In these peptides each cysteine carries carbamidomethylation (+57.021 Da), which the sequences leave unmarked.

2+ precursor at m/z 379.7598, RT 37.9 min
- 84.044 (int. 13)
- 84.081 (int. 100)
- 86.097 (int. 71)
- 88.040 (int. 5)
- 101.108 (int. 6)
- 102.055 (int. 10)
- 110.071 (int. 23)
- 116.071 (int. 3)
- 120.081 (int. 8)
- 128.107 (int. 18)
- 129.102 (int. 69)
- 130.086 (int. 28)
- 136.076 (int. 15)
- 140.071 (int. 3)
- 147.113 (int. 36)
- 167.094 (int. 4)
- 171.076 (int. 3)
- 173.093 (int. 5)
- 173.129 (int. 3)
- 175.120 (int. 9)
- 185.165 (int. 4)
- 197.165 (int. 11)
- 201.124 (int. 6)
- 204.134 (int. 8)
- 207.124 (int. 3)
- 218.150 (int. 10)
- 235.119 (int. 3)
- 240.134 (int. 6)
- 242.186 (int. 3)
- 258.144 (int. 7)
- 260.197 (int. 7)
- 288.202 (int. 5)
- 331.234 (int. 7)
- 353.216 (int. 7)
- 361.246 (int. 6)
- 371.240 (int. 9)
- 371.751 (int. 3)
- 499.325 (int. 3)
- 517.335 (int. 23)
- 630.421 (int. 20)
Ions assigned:
147.11: y1 +K
260.20: y2 +I
361.25: y3 +T
517.34: y5 +GV
630.42: y6 +I
242.19: b2 +KI
499.33: b5 +GVT
129.10: y1-18
130.09: y1-17
101.11: a1
240.13: internal GVT-18
258.14: internal GVT
84.08: immonium K-17
86.10: immonium L/I
Hits: {"KIGVTIK": "99%"}
Modifications: none | Molecular formula: C35H67N9O9 | Calculated mass: 757.5062 Da | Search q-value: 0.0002 | Observed mass: 757.505 Da | Order taken from the database: G3-V4

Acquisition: The sample was taken from Bombyx mori. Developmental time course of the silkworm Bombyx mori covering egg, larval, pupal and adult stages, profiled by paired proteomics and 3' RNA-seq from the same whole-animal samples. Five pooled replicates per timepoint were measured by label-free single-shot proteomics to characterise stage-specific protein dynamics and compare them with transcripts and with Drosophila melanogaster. Conditions of this sample: material: whole animal; time: egg, freshly laid (white); stage: egg. The sample was digested using trypsin. Instrument: Orbitrap Exploris 480, HCD.